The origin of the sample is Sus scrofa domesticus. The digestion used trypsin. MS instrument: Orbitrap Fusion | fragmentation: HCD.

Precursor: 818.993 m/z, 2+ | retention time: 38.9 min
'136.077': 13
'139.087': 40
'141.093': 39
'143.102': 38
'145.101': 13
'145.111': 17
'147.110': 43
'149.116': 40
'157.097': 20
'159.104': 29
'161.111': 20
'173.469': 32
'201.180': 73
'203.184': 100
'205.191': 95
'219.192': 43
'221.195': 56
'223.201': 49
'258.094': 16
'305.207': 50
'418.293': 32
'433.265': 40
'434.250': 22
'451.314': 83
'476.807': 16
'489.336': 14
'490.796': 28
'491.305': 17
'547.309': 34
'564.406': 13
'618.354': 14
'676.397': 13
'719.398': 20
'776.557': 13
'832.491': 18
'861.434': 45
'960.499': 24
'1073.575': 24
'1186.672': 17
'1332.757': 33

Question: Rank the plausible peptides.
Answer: (+304.21)-QNAQDVLLK(+304.21)
Reliability: 0.99

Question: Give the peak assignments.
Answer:
- 451.314: y1+
- 861.434: b5+
- 433.265: b1+
- 547.309: b2+
- 960.499: b6+
- 1073.575: b7+
- 1186.672: b8+
- 618.354: b3+
- 776.557: y4+
- 564.406: y2+

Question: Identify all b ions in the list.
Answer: b1, b2, b3, b5, b6, b7 and b8.

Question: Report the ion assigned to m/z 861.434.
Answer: It is b5+ at m/z 861.434: the first 5 residues (QNAQD), charge 1+.